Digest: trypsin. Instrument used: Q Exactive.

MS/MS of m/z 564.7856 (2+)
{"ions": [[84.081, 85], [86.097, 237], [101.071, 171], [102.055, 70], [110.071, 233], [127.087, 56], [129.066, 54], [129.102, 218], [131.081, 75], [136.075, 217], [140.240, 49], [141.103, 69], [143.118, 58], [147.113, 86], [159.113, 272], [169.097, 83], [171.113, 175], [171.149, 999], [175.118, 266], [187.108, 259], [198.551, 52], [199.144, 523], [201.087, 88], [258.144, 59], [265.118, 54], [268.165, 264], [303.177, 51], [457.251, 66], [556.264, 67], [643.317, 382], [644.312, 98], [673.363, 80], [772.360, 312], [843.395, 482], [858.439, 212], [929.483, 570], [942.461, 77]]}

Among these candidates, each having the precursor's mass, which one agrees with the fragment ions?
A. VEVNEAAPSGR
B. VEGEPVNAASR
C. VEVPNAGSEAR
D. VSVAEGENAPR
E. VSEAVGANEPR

Result: D, VSVAEGENAPR. The matched b and y ions number 1 for A, 1 for B, 1 for C, 7 for D and 4 for E.

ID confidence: firm
Matched peaks: 843.40 y8 | 643.32 y6 | 772.36 y7 | 159.11 a2 | 175.12 y1 | 268.17 b3-H2O | 187.11 b2 | 169.10 b2-H2O | 942.46 y9 | 102.06 imm E | 457.25 y4 | 258.14 int SVA